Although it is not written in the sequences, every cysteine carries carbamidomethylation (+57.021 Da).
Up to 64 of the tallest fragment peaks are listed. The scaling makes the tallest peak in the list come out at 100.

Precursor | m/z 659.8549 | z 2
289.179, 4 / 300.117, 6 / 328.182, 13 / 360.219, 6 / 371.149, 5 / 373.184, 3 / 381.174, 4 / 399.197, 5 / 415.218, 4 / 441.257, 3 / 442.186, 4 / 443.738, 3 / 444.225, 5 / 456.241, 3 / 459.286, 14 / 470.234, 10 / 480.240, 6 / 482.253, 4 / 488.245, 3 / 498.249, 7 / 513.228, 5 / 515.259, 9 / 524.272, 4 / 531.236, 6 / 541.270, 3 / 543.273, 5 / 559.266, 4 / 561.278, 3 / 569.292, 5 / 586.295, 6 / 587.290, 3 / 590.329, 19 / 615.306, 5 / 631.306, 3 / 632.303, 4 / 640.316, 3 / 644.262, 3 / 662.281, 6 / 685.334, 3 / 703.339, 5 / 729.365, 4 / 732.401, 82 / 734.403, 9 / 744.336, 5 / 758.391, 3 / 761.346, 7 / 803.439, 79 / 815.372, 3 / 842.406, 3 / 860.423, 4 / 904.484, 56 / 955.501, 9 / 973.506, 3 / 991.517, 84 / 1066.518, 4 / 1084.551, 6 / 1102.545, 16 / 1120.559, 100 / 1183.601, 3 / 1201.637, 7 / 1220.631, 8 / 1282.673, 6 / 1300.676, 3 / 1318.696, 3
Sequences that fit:
#1 VVESTAAAMVAAAK (prob. 0.99)
Elemental formula: C56H99N15O19S; Error: -0.8 ppm; Backbone bonds with an ion: 9 of 13; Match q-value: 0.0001; From protein: ATP synthase subunit 9, mitochondrial (PDIGIT_LOCUS383, A0A9W4XD21); Location: 68-81; Species: Periconia digitata; Measured neutral mass: 1317.695 Da; Specificity: one end was not made by the enzyme; Stretches of unproven order: A12-K14
What each peak is:
mz,ion
289.179,y3
328.182,b3
360.219,y4
415.218,b4
443.738,y10-H2O++
444.225,y10-NH3++
459.286,y5
498.249,b5-H2O
569.292,b6-H2O
587.290,b6
590.329,y6
640.316,b7-H2O
729.365,b8
732.401,y8
803.439,y9
842.406,b9-H2O
860.423,b9
904.484,y10
973.506,y11-H2O
991.517,y11
1102.545,y12-H2O
1120.559,y12
1201.637,y13-H2O
1318.696,p

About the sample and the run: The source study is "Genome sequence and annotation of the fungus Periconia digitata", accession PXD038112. organism=Periconia digitata. Conditions of this sample: strain: Y3 (CNCM I-4278); material: mycelium. The protease here was trypsin. Tandem mass spectra were obtained on timsTOF Pro.